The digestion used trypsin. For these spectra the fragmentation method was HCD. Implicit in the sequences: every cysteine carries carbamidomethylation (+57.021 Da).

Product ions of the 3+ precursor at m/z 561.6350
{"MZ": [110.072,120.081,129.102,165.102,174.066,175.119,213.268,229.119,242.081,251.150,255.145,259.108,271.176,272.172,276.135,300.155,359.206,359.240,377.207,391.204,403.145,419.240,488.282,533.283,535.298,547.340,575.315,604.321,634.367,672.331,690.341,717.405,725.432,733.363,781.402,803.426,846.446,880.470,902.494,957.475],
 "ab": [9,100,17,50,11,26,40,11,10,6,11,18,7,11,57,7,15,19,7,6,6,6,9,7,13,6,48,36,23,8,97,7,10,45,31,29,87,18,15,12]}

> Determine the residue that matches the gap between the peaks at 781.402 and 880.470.
It works out to 99.068, which fits valine (V) (residue mass 99.068).

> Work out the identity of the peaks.
175.119 y1 +R
359.240 y3 +AL
488.282 y4 +E
575.315 y5 +S
690.341 y6 +D
803.426 y7 +L
902.494 y8 +V
535.298 b5
634.367 b6 +V
781.402 b7 +M(ox)
391.204 b7++
880.470 b8 +V
271.176 y2-NH3
672.331 y6-H2O
717.405 b7-CH4SO
129.102 a2
403.145 int DSEA
110.072 imm. H

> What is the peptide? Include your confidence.
GVLHQVM(ox)VLDSEALR
Confidence in the match: very high
Likely also present: FQIEANFPR, 2+, precursor 561.29. Ions: y2 272.172, b2 276.135, y3 419.240, y4 533.283, y5 604.321, y6 733.363, y7 846.446